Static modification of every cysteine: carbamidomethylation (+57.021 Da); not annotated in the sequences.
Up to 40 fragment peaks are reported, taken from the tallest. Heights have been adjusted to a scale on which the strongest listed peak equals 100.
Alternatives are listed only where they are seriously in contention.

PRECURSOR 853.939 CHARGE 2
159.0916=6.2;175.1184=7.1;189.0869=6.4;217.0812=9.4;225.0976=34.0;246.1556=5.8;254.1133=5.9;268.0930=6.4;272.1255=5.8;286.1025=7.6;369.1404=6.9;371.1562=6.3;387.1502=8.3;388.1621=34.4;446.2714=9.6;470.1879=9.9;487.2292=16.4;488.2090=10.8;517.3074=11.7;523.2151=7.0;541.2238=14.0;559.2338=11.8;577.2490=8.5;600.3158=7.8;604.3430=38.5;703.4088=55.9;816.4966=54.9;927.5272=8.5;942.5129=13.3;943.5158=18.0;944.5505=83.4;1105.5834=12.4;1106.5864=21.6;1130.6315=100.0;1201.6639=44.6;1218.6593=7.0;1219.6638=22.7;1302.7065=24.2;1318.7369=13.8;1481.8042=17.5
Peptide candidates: {"DTSTTAWQIVSATVAR": "99%"}
Mods: none | Intensity explained: 65% | Bonds covered: 12 of 15 | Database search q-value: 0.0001 | Source protein: Titin (Ttn, A2ASS6) | Species: Mus musculus | Order taken from the database: D1-T2, S3-T4, T13-V14
Explained peaks: 1130.6315 is y10, 944.5505 is y9, 703.4088 is y7, 816.4966 is y8, 1201.6639 is y11, 604.3430 is y6, 1302.7065 is y12, 487.2292 is int(TAWQ), 559.2338 is b6-H2O, 517.3074 is y5, 446.2714 is y4, 217.0812 is b2, 927.5272 is y9-NH3, 577.2490 is b6, 387.1502 is b4-H2O, 286.1025 is b3-H2O, 175.1184 is y1, 189.0869 is a2, 159.0916 is W immonium, 246.1556 is y2

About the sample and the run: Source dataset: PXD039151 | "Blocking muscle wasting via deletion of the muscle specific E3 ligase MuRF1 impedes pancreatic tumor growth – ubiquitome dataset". The sample was prepared from Mus musculus. Sample details: material: tibialis anterior muscle (pooled); extract: diGly (K-ε-GG) ubiquitin remnant peptide enrichment. Protease for the digest: trypsin. Measured on Orbitrap Fusion Lumos (HCD).